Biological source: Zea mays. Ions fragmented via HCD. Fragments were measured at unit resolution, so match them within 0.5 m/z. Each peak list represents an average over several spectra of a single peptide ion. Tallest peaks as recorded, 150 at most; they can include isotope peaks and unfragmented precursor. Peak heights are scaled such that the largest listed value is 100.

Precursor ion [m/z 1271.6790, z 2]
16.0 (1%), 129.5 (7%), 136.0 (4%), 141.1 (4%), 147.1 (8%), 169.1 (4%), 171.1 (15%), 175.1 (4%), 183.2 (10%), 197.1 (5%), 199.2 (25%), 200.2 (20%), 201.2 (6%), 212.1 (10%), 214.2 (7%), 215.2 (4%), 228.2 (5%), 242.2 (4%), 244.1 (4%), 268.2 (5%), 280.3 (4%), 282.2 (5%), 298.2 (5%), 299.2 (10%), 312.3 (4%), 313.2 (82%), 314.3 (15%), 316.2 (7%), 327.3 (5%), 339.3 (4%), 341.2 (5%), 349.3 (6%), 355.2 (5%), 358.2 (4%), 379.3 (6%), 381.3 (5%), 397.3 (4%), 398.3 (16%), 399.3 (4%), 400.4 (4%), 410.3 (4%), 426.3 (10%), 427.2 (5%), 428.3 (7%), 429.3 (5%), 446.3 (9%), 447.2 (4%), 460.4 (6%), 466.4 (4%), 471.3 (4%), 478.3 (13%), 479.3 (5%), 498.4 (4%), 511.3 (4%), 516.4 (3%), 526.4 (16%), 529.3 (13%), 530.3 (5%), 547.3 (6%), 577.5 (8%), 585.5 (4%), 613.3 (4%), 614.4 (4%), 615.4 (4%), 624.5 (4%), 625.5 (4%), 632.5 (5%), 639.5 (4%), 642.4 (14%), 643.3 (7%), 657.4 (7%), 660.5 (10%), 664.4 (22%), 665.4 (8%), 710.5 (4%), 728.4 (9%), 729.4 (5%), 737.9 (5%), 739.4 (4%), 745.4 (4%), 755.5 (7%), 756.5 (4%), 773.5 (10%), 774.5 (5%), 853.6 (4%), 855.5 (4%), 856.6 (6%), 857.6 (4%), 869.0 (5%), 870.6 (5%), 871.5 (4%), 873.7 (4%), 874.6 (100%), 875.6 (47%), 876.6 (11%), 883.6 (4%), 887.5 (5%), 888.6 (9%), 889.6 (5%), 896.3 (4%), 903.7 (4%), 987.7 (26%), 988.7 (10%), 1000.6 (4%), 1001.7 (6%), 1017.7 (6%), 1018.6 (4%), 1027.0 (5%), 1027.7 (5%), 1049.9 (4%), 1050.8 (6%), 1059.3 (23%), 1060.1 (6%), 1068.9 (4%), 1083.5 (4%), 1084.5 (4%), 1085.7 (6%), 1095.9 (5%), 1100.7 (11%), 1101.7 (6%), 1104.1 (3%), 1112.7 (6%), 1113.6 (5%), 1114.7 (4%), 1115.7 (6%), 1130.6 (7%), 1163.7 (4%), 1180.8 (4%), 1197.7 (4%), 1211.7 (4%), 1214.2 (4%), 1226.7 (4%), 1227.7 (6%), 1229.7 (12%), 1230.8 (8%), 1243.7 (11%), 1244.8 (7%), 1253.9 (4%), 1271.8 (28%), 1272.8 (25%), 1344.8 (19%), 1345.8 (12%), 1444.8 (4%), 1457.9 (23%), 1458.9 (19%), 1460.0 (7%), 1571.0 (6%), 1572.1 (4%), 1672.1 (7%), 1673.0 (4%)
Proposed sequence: VVNIPNSM[+15.9949]TILDELLPISVEMAK
ID confidence: 99%
Alternative assignments: none close
Mods: oxidation on M8 | Formula: C112H192N26O36S2 | Monoisotopic mass: 2541.3434 Da | Explained intensity: 44% | Backbone bonds with an ion: 15 of 22 | Residues the ladder does not order: P5-T9, P16-I17, M21-A22
Assigned peaks:
* 874.6 = y(8)
* 313.2 = b(3)
* 875.6 = y(8) M+1
* 987.7 = y(9)
* 199.2 = b(2)
* 1059.3 = y(19)^2
* 1457.9 = y(13)
* 664.4 = y(6)
* 1344.8 = y(12)
* 1458.9 = y(13) M+1
* 398.3 = a(4)
* 171.1 = a(2)
* 478.3 = y(4)
* 1345.8 = y(12) M+1
* 1229.7 = y(11)
* 1100.7 = y(10)
* 988.7 = y(9) M+1
* 426.3 = b(4)
* 577.5 = y(5)
* 147.1 = y(1)
* 1230.8 = y(11) M+1
* 665.4 = y(6) M+1
* 349.3 = y(3)
* 1085.7 = b(10)
* 1101.7 = y(10) M+1
* 1571.0 = y(14)
* 479.3 = y(4) M+1
* 1572.1 = y(14) M+1
* 1211.7 = y(11)-H2O